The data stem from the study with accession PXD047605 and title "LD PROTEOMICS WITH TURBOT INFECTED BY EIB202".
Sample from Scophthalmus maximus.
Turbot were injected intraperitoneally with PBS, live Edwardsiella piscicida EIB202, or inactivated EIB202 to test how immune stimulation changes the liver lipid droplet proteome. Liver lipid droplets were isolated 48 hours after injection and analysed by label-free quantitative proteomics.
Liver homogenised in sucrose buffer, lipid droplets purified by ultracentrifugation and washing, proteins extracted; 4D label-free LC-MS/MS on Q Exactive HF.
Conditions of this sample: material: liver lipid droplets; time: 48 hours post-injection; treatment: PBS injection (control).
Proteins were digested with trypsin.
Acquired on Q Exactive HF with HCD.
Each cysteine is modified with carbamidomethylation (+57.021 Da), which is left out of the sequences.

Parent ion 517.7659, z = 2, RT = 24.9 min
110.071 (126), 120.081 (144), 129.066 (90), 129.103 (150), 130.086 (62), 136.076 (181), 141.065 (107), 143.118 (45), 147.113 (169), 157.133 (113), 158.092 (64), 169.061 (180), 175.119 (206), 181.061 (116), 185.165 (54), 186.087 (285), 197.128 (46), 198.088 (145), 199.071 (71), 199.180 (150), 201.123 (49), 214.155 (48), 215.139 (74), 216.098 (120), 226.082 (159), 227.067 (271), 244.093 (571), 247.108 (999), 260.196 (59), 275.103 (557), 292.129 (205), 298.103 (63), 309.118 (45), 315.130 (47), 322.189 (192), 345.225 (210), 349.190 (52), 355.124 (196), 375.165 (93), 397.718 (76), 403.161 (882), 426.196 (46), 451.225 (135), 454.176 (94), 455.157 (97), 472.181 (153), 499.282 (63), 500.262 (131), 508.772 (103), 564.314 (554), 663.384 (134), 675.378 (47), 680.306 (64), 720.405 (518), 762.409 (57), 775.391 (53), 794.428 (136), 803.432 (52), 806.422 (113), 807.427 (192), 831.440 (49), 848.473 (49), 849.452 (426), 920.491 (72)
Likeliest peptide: ANEGVIEFR
Match probability: 0.99
Molecular formula: C45H71N13O15
Mass error: -1.9 ppm
Share of listed intensity explained: 28%
Backbone bonds with an ion: 6 of 8
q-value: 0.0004
Peaks accounted for: 564.31 (y4), 720.41 (y6), 849.45 (y7), 186.09 (b2), 175.12 (y1), 355.12 (b4-NH3), 322.19 (y2), 169.06 (b2-NH3), 120.08 (Imm-F), 663.38 (y5), 158.09 (a2), 298.10 (b3-NH3), 831.44 (y7-H2O), 315.13 (b3)